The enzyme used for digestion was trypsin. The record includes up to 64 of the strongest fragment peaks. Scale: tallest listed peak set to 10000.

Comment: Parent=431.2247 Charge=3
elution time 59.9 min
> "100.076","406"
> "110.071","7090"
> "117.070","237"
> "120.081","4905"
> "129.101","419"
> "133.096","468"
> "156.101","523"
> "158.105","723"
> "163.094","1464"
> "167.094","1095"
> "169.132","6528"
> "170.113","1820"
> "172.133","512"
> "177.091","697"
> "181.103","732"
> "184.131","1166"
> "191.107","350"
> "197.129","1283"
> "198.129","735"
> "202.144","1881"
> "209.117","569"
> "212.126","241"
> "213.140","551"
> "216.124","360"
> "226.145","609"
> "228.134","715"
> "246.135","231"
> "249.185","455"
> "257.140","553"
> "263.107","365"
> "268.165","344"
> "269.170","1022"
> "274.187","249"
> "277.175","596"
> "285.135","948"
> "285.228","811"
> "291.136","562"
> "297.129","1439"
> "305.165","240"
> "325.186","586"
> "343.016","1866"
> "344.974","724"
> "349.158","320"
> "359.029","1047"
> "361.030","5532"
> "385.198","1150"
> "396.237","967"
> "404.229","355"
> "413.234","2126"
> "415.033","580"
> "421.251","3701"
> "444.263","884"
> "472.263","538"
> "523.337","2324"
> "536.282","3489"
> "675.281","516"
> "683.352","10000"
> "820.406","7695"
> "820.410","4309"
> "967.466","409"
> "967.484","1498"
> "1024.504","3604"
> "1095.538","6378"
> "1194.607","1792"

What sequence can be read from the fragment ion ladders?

Precursor m/z 431.2247, charge 3+, neutral mass 1290.652 Da.

Reading the y ions from the C-terminus, with water plus a proton (19.018) as the start:
y2 274.187: +255.169 = perhaps R + V (order unknown)
y3 421.251: +147.064 = F
y4 536.282: +115.031 = D
y5 683.352: +147.070 = F
y6 820.410: +137.058 = H
y7 967.484: +147.074 = F
y8 1024.504: +57.020 = G
y9 1095.538: +71.034 = A
y10 1194.607: +99.069 = V
Remainder from the last y ion to MH+: 97.05 = P

Here is the b series, read from the N-terminus and starting from a proton (1.007):
b2 197.129: +196.122 = perhaps P + V (order unknown)
b3 268.165: +71.036 = A
b4 325.186: +57.021 = G
b5 472.263: +147.077 = F

Sequence with mass gaps: PVAGFHFDF[255.169].

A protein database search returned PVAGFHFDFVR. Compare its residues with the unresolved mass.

Gap 255.169 -> VR (255.170)
Its calculated mass is 1290.651 Da, and the precursor gives 1290.652.

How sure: 99%
Labelled peaks: {"110.071": "Imm-H", "120.081": "Imm-F", "169.132": "a2", "197.129": "b2", "228.134": "internal VAG", "257.140": "internal FH-CO", "268.165": "b3", "274.187": "y2", "285.135": "internal FH", "305.165": "b6++", "325.186": "b4", "404.229": "y3-NH3", "421.251": "y3", "444.263": "a5", "472.263": "b5", "536.282": "y4", "683.352": "y5", "820.410": "y6", "967.484": "y7", "1024.504": "y8", "1095.538": "y9", "1194.607": "y10"}